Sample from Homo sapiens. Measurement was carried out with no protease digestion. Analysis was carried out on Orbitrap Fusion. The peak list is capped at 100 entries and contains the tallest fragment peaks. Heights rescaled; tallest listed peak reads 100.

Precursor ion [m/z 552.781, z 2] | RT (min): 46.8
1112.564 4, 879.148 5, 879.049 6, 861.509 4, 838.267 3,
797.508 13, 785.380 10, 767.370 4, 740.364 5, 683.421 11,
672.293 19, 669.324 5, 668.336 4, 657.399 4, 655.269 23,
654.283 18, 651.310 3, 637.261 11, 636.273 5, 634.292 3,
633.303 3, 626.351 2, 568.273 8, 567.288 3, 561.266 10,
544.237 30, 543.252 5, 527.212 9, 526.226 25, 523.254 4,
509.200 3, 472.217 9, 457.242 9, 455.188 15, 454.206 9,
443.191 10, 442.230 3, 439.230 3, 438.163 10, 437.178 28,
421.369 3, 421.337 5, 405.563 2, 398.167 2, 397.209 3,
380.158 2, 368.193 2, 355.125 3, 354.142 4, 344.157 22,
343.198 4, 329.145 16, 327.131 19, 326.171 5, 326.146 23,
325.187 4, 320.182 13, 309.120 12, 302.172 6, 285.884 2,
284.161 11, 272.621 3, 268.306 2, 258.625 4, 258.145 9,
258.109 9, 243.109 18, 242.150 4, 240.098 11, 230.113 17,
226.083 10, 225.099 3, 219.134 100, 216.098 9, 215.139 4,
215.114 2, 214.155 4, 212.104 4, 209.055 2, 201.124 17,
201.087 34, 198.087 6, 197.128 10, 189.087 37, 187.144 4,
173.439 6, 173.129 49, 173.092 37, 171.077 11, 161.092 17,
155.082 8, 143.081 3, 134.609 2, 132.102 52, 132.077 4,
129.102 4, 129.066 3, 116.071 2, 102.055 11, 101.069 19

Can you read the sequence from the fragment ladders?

Neutral mass 1103.547 Da (precursor m/z 552.781, 2+).

y series, C-terminal residue first, counted from water plus a proton (19.018):
y1 132.102: +113.084 = L/I
y2 219.134: +87.032 = S
y3 320.182: +101.048 = T
Spacing between the final y ion and MH+: 784.37 = an unread stretch

b ladder, starting at 1.007 for a proton, read from the N-terminus:
b2 201.087: +200.080 = a gap that fits A + E, or C + P (order open)
b3 329.145: +128.058 = Q
b4 443.191: +114.046 = N
b5 544.237: +101.046 = T
b6 672.293: +128.056 = Q
b7 785.380: +113.087 = L/I
Difference between MH+ less water and the last b ion: 301.16 = an unread stretch

What the steps support is [200.080 Da]QNTQLTSL; they leave the rest open. Read L as L or I.

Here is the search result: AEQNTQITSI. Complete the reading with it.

200.080: AE, 200.080 by calculation
The peptide's calculated mass is 1103.546 Da.

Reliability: very strong, 99%
Assignments:
| m/z | ion |
|---|---|
| 132.102 | y1 |
| 219.134 | y2 |
| 320.182 | y3 |
| 201.087 | b2 |
| 329.145 | b3 |
| 443.191 | b4 |
| 544.237 | b5 |
| 672.293 | b6 |
| 785.380 | b7 |
| 201.124 | y2-H2O |
| 302.172 | y3-H2O |
| 526.226 | b5-H2O |
| 527.212 | b5-NH3 |
| 654.283 | b6-H2O |
| 655.269 | b6-NH3 |
| 767.370 | b7-H2O |
| 173.092 | a2 |
| 325.187 | internal TQI-H2O |
| 326.146 | internal QNT-H2O |
| 343.198 | internal TQI |
| 344.157 | internal QNT |
| 457.242 | internal NTQI |
| 472.217 | internal QNTQ |
| 102.055 | immonium E |